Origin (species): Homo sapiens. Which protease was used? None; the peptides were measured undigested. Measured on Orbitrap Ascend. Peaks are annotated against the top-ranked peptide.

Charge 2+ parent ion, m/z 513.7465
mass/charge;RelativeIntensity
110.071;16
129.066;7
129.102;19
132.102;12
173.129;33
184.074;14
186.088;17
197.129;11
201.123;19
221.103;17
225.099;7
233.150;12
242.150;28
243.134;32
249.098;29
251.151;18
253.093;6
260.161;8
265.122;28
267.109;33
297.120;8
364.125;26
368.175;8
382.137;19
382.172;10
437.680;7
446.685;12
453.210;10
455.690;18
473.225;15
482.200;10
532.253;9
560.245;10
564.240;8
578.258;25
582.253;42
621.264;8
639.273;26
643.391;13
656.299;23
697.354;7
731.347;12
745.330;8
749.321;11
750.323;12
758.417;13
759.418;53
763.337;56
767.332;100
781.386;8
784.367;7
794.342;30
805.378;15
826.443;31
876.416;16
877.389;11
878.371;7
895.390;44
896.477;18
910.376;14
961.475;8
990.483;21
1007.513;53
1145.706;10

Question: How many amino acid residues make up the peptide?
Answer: It has 9 residues.

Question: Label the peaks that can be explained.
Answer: 132.102 y1 +L; 260.161 y2 +Q; 251.151 b2 +LH; 453.210 b4 +DS; 582.253 b5 +E; 639.273 b6 +G; 767.332 b7 +Q; 895.390 b8 +Q; 242.150 y2-H2O; 243.134 y2-NH3; 564.240 b5-H2O; 621.264 b6-H2O; 749.321 b7-H2O; 877.389 b8-H2O; 878.371 b8-NH3; 110.071 imm. H

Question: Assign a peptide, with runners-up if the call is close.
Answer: LHDSEGQQL
Probability correct: 0.99
Likely also present: EHDPVGQM(+15.99)V, 2+, precursor 514.23. Ions: 265.122 y2; 267.109 b2; 382.137 b3; 578.258 b5; 763.337 b7; 910.376 b8